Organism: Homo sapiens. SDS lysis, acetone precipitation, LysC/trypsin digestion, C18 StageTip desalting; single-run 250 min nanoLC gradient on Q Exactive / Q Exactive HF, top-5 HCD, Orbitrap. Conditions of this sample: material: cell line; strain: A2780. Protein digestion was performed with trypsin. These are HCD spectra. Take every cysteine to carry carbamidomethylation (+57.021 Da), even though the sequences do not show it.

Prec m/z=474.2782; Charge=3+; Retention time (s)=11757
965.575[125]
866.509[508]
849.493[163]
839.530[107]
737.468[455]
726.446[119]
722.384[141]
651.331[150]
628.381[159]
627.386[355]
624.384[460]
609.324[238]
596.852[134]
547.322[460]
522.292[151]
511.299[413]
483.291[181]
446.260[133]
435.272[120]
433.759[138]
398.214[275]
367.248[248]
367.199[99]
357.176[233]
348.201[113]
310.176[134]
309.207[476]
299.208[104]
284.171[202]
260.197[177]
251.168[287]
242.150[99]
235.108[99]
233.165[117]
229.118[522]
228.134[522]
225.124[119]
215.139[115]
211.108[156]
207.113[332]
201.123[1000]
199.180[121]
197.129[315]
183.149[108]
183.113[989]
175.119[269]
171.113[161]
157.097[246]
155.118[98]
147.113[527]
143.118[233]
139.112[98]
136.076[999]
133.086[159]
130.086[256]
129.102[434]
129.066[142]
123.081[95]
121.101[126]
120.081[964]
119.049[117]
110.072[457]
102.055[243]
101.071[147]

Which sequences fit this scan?
EVVGAVELLLNHK
Match confidence: 0.99

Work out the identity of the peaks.
mz,ion
102.055,a(1)+
110.072,imm H
129.102,y(1)-H2O+
130.086,y(1)-NH3+
147.113,y(1)+
201.123,a(2)+
211.108,b(2)-H2O+
228.134,VGA internal
229.118,b(2)+
284.171,y(2)+
310.176,b(3)-H2O+
357.176,GAVE internal
367.199,b(4)-H2O+
398.214,y(3)+
433.759,y(7)++
483.291,y(8)++
511.299,y(4)+
547.322,y(10)++
596.852,y(11)++
624.384,y(5)+
737.468,y(6)+
866.509,y(7)+
965.575,y(8)+

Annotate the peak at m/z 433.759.
m/z 433.759 is identified as y(7)++, representing the last 7 residues (ELLLNHK), charge 2+.